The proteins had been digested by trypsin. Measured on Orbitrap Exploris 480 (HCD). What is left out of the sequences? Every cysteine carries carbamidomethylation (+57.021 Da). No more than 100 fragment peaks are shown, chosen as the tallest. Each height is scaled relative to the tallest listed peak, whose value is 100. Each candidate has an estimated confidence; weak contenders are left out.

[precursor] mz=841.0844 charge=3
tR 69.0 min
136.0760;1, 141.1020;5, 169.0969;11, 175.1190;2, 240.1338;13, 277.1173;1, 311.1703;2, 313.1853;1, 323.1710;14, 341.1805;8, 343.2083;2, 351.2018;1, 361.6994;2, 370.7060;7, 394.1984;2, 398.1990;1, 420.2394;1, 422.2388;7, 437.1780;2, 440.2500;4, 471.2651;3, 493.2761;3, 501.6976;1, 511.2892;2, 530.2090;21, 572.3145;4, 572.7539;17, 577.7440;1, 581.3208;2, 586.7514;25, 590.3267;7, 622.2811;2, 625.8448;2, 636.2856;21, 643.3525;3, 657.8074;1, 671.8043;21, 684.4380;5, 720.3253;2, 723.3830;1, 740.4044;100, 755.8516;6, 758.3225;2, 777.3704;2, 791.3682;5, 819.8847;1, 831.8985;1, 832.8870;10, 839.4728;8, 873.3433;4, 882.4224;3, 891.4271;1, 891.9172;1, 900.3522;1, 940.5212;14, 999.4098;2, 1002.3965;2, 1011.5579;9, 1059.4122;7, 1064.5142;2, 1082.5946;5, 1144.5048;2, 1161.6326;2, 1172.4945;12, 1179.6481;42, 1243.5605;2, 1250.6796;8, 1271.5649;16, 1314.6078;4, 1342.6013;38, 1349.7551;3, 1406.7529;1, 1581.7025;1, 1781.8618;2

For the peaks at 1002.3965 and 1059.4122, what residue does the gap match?
The gap amounts to 57.0157; the matching residue is glycine (G) at residue mass 57.0215.

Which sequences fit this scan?
YDDRHADEGIVAPAATVPATGAPAR
How sure: 99%

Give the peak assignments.
136.08  Imm-Y
141.10  int(AP-CO)
169.10  int(AP)
175.12  y1
240.13  int(APA)
311.17  int(APAA)
341.18  int(PAAT)
343.21  y3
361.70  y8-H2O^2+
370.71  y8^2+
420.24  y9^2+
437.18  b7^2+
440.25  int(PAATV)
471.27  y5
501.70  b8^2+
530.21  b9^2+
572.31  y6
577.74  b10-H2O^2+
581.32  y13-H2O^2+
586.75  b10^2+
590.33  y13^2+
625.84  y14^2+
636.29  b11^2+
643.35  y7
671.80  b12^2+
720.33  b13^2+
723.38  y8-NH3
740.40  y8
755.85  b14^2+
758.32  b6
791.37  b15^2+
832.89  b16-H2O^2+
839.47  y9
873.34  b7
882.42  b17-H2O^2+
891.43  b17^2+
940.52  y10
1002.40  b8
1011.56  y11
1059.41  b9
1082.59  y12
1144.50  a10
1161.63  y13-H2O
1172.49  b10
1179.65  y13
1250.68  y14
1271.56  b11
1314.61  a12
1342.60  b12
1349.76  y15